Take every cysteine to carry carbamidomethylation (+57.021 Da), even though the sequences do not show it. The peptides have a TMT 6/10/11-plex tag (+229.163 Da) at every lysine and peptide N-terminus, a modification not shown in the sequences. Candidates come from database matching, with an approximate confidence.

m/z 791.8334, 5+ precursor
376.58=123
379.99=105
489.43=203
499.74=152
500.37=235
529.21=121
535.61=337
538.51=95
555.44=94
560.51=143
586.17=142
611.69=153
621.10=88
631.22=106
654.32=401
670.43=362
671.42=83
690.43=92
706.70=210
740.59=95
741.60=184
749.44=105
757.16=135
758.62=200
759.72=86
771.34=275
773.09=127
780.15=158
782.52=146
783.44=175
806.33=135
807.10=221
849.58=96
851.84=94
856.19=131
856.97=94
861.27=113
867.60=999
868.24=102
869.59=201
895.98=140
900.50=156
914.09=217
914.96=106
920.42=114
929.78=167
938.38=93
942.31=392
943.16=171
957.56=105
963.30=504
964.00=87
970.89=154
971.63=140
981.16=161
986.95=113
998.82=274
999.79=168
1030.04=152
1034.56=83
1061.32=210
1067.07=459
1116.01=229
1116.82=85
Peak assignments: none made
Potential peptides: not identified

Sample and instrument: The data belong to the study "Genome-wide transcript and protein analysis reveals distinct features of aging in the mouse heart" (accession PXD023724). Sample: Mus musculus. Cross-sectional aging study of hearts from genetically diverse Diversity Outbred mice at 6, 12 and 18 months of age, combining transcriptome and TMT proteome data to find age-related changes and genetic loci modulating them. Ten mice of mixed age and sex were labelled per TMT 10-plex batch, and each batch was fractionated. Sample details: strain: Diversity Outbred; material: heart; mixed in run: 10 mice of ages 6, 12 and 18 months, both sexes. enzyme=trypsin. Instrument = Orbitrap Fusion; fragmentation = CID. Fragment tolerance: 0.5 m/z.